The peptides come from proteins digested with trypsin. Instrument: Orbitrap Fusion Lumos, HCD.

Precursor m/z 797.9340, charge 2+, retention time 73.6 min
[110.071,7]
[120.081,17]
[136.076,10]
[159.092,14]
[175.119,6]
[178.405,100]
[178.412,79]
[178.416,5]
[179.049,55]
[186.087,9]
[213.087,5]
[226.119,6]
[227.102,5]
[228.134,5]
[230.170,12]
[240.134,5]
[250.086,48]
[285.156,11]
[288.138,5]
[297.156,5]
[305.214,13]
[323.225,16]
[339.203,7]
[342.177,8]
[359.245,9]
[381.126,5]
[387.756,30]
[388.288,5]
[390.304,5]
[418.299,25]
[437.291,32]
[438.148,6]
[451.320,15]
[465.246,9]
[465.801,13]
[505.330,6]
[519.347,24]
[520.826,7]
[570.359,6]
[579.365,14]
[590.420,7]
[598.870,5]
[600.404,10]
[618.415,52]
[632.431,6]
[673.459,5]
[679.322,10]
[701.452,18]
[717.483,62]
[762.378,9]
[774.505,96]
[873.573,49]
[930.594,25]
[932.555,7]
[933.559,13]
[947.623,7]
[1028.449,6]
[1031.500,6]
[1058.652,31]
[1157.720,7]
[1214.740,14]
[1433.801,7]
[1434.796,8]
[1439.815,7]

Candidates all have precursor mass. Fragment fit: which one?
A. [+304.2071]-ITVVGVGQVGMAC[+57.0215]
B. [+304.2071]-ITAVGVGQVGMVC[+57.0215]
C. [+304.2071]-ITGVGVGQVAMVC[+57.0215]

A
How many b and y ions match? 14 for A, 3 for B and 3 for C.

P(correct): 0.99
Fragment assignments: y1 at 179.049, internal GQ at 186.087, internal QV at 228.134, y2 at 250.086, internal VGQ at 285.156, internal VGM at 288.138, intact tag at 305.214, internal GVGQ at 342.177, y3 at 381.126, a1 at 390.304, b1 at 418.299, y4 at 438.148, b2 at 519.347, a3 at 590.420, b3-H2O at 600.404, b3 at 618.415, b4 at 717.483, b5 at 774.505, b6 at 873.573, b7 at 930.594, b8 at 1058.652, b9 at 1157.720, b10 at 1214.740